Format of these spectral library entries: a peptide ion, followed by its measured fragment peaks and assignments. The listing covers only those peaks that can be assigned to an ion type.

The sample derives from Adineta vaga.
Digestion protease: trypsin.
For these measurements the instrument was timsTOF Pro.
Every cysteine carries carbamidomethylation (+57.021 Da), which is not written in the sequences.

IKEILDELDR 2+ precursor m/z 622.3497
242.186 | 43 b2 / 353.221 | 28 b3-18 / 354.205 | 21 b3-17 /
371.230 | 238 b3 / 403.231 | 71 y3 / 456.320 | 56 a4 /
484.311 | 43 b4 / 514.262 | 21 y4-18 / 532.272 | 228 y4 /
556.800 | 20 y9-18^2 / 557.295 | 116 y9-17^2 / 565.807 | 605 y9^2 /
613.348 | 45 precursor-18^2 / 630.271 | 42 y5-17 / 647.299 | 414 y5 /
743.356 | 21 y6-17 / 760.385 | 631 y6 / 873.469 | 577 y7 /
984.501 | 45 y8-18 / 1002.508 | 999 y8 / 1069.591 | 27 b9 /
1130.606 | 87 y9
Posterior probability: 0.99

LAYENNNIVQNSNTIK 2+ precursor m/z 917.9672
260.198 | 149 y2 / 293.114 | 120 YE internal / 472.178 | 122 ENNN internal /
562.319 | 125 y5 / 676.364 | 999 y6 / 687.309 | 137 b6-18 /
688.298 | 394 b6-17 / 787.392 | 131 y7-17 / 802.337 | 397 b7-17 /
804.422 | 842 y7 / 825.912 | 468 y14^2 / 886.469 | 292 y8-17 /
903.485 | 623 y8 / 908.958 | 294 precursor-18^2 / 915.434 | 472 b8-17 /
932.451 | 587 b8 / 1016.577 | 530 y9 / 1031.512 | 195 b9 /
1130.615 | 160 y10
Posterior probability: 0.99

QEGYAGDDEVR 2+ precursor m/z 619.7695
230.115 | 84 a2 / 245.078 | 22 DE internal / 258.110 | 20 b2 /
274.188 | 81 y2 / 297.125 | 18 b3-18 / 298.104 | 31 b3-17 /
403.232 | 87 y3 / 460.186 | 50 b4-18 / 461.165 | 82 b4-17 /
518.259 | 215 y4 / 531.218 | 30 b5-18 / 532.200 | 33 b5-17 /
610.764 | 786 precursor-18^2 / 633.283 | 125 y5 / 672.292 | 18 y6-18 /
673.276 | 20 y6-17 / 690.307 | 999 y6 / 703.266 | 30 b7-18 /
744.327 | 25 y7-17 / 761.342 | 941 y7 / 818.295 | 62 b8-18 /
819.284 | 30 b8-17 / 924.404 | 136 y8 / 947.334 | 37 b9-18 /
964.406 | 18 y9-17 / 981.425 | 432 y9 / 1110.474 | 58 y10
Posterior probability: 0.99

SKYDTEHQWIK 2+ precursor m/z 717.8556
216.133 | 151 b2 / 260.198 | 151 y2 / 361.191 | 146 b3-18 /
379.198 | 316 b3 / 446.280 | 744 y3 / 452.206 | 164 HQW internal /
494.225 | 558 b4 / 496.216 | 141 TEHQ internal / 556.326 | 161 y4-18 /
574.334 | 254 y4 / 588.255 | 174 b9^2 / 595.269 | 123 b5 /
601.291 | 213 y9-18^2 / 610.293 | 800 y9^2 / 665.822 | 114 y10-17^2 /
696.317 | 150 a6 / 708.849 | 490 precursor-18^2 / 709.348 | 506 precursor-17^2 /
711.395 | 726 y5 / 724.319 | 175 b6 / 833.376 | 149 a7 /
840.433 | 283 y6 / 861.371 | 230 b7 / 941.485 | 724 y7 /
989.439 | 253 b8 / 1056.511 | 933 y8 / 1219.571 | 999 y9
Posterior probability: 0.99